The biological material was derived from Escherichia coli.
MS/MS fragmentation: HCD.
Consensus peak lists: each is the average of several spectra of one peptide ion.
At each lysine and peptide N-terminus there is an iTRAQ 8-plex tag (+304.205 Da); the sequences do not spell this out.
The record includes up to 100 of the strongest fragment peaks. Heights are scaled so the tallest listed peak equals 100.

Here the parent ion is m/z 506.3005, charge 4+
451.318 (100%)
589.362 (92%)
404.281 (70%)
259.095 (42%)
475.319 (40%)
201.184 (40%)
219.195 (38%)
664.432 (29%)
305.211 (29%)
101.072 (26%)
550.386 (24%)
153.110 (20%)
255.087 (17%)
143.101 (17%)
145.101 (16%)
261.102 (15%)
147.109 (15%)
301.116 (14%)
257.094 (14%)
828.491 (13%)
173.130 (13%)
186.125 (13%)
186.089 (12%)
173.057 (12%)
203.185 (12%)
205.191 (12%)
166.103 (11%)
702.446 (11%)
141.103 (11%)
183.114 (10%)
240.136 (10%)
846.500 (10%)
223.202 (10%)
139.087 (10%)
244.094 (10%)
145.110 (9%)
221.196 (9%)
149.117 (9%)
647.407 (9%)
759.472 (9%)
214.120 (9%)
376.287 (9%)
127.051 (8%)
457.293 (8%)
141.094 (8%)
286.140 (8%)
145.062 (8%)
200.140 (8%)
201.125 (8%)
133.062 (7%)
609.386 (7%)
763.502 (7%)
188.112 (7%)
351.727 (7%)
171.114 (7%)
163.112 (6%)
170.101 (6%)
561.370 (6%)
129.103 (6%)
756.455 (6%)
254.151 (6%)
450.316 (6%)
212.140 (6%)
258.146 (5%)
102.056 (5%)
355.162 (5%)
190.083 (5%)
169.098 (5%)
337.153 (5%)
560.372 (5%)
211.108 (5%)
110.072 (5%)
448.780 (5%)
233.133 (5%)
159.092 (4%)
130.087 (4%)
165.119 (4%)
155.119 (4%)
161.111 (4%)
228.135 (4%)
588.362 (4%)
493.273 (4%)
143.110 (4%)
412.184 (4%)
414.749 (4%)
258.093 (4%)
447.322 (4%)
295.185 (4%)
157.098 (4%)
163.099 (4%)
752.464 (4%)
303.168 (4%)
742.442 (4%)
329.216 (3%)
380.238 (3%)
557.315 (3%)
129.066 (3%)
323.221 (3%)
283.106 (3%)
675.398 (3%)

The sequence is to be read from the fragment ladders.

The 4+ precursor ion, m/z 506.3005, has neutral mass 2021.173 Da.

From the C-terminus, the y series, with water plus one proton (19.018) as its origin:
y1 451.318: +432.300 = K(+304.21)
y2 550.386: +99.068 = V
y3 664.432: +114.046 = N
y4 763.502: +99.070 = V
Subtracting the last y ion from MH+: 1258.68 = a stretch that the mass alone does not identify

Start at 1.007 (a proton) and follow the b series from the N-terminus:
b1 404.281: +403.274 = V with the terminal +304.21
b2 475.319: +71.038 = A
b3 589.362: +114.043 = N
b4 702.446: +113.084 = L/I
b5 759.472: +57.026 = G
b6 846.500: +87.028 = S

The complement of y 763.502 lies 413.19 from b 846.500: a stretch that the mass alone does not identify

So far the sequence reads VANLGS<gap 413.19>VNVK, with masses in place of the unread parts. Read L as L or I.

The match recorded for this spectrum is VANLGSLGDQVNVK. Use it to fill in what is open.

413.19 Da is LGDQ, whose residues add up to 413.191.
Peptide mass: 2021.173 Da (calculated).

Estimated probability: 0.99
Fragment matches: 451.32 = y1+, 589.36 = b3+, 404.28 = b1+, 475.32 = b2+, 664.43 = y3+, 305.21 = tag ion, 101.07 = Imm-Q, 550.39 = y2+, 301.12 = GDQ internal, 828.49 = b6-H2O+, 702.45 = b4+, 240.14 = LGS-H2O internal, 846.50 = b6+, 647.41 = y3-NH3+, 759.47 = b5+, 376.29 = a1+, 286.14 = LGD internal, 763.50 = y4+, 561.37 = a3+, 258.15 = LGS internal, 447.32 = a2+, 742.44 = b5-NH3+